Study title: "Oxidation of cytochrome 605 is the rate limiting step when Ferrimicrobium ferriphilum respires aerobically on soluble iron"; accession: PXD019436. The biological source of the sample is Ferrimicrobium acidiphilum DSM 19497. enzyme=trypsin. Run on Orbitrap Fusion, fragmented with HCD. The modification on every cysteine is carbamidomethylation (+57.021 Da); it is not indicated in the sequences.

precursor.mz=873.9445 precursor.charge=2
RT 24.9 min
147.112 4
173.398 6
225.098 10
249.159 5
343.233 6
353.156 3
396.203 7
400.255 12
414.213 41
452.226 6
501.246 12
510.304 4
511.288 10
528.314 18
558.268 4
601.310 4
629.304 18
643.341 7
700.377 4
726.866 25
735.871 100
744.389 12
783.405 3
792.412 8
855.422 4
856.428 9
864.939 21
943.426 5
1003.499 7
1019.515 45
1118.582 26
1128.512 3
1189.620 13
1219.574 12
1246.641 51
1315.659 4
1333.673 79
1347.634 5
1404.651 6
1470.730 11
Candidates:
- YLHSGAVFQTDQGPVK [almost certain]
Calculated mass: 1745.8737 Da | Matched intensity: 94% | Cleavages seen: 13 of 15 | Protein's organism: Ferrimicrobium acidiphilum
Marked peaks:
147.112 4 y1
173.398 6 n/a
225.098 10 internal-HS
249.159 5 a2
343.233 6 y3
353.156 3 internal-HSGA
396.203 7 b3-18
400.255 12 y4
414.213 41 b3
452.226 6 n/a
501.246 12 b4
510.304 4 n/a
511.288 10 y5-17
528.314 18 y5
558.268 4 b5
601.310 4 a6
629.304 18 b6
643.341 7 y6
700.377 4 n/a
726.866 25 y14-18^2
735.871 100 y14^2
744.389 12 y7
783.405 3 y15-18^2
792.412 8 y15^2
855.422 4 y8-17
856.428 9 n/a
864.939 21 precursor-18^2
943.426 5 n/a
1003.499 7 b9
1019.515 45 y9
1118.582 26 y10
1128.512 3 n/a
1189.620 13 y11
1219.574 12 b11
1246.641 51 y12
1315.659 4 y13-18
1333.673 79 y13
1347.634 5 b12
1404.651 6 b13
1470.730 11 y14